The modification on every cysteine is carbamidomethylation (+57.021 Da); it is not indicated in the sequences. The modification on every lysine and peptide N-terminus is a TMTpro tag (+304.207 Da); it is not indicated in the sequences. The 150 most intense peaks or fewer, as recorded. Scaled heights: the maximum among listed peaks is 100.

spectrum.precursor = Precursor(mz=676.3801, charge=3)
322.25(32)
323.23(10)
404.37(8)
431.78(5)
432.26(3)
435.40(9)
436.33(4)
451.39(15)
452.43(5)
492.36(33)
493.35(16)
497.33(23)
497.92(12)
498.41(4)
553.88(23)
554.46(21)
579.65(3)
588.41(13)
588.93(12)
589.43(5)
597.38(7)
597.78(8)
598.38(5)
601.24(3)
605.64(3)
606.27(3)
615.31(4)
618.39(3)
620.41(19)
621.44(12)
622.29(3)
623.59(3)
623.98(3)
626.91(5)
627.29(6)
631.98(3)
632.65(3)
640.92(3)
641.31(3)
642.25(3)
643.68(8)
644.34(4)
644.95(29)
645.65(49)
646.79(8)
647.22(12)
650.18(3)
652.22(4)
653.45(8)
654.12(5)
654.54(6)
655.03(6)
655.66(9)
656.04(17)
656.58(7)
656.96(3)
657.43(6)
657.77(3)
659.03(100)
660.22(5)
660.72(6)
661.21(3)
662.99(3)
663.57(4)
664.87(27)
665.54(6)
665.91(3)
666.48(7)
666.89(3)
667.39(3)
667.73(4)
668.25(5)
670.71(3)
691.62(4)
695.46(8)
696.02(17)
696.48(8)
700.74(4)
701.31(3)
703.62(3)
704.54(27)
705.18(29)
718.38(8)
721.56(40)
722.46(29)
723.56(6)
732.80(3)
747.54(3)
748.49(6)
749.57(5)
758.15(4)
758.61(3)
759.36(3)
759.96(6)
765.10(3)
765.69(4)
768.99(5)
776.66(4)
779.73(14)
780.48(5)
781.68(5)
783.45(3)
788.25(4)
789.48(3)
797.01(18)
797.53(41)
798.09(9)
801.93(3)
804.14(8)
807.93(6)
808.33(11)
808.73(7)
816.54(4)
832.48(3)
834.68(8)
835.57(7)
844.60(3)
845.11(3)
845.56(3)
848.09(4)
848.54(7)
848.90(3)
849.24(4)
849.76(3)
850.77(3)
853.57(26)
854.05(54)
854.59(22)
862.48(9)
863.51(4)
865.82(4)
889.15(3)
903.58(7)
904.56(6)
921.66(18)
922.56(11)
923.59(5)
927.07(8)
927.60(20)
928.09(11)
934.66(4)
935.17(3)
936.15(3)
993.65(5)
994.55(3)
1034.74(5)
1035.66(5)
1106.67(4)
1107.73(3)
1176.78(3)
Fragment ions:
322.25	y2
435.40	y3
492.36	y4
620.41	y5
721.56	y6
834.68	y7
921.66	y8
1034.74	y9
404.37	b1
748.49	b5
862.48	b6
993.65	b7
1106.67	b8
553.88	b8(2+)
704.54	b11(2+)
797.01	b13(2+)
853.57	b14(2+)
588.41	b9-H2O(2+)
644.95	b10-H2O(2+)
695.46	b11-H2O(2+)
436.33	y3 M+1
863.51	b6 M+1
922.56	y8 M+1
994.55	b7 M+1
1107.73	b8 M+1
Candidate sequences:
1) VSGSINMLSLTQGLFR (99%)
Chemical formula: C83[13C]7H152N22[15N]2O26S
Monoisotopic mass: 2026.1206 Da
Bond coverage: 11 of 15
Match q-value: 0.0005
From protein: Small ribosomal subunit protein uS5m (MRPS5, P82675)
Position in protein: 336-351
Species: Homo sapiens

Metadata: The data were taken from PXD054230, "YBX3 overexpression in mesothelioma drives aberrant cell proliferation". Biological source: Homo sapiens. The study examines changes in RNA-binding proteins in malignant pleural mesothelioma using orthogonal organic phase separation (OOPS). Interfaces (RNA-bound proteins) and inputs (total proteome) of three patient-derived mesothelioma cell lines and healthy primary control cells grown under standard conditions were TMT-multiplexed and analysed, with each deposited result covering all cell lines. The sample: material: cultured cells; extract: OOPS interface (RNA-bound proteins); mixed conditions: mesothelioma patient-derived cell lines 7T, 8T, 13T and healthy primary control cells. Proteolysis: trypsin. Instrument: Orbitrap Fusion Lumos; fragmentation: CID. Fragment m/z values are accurate only to about 0.5.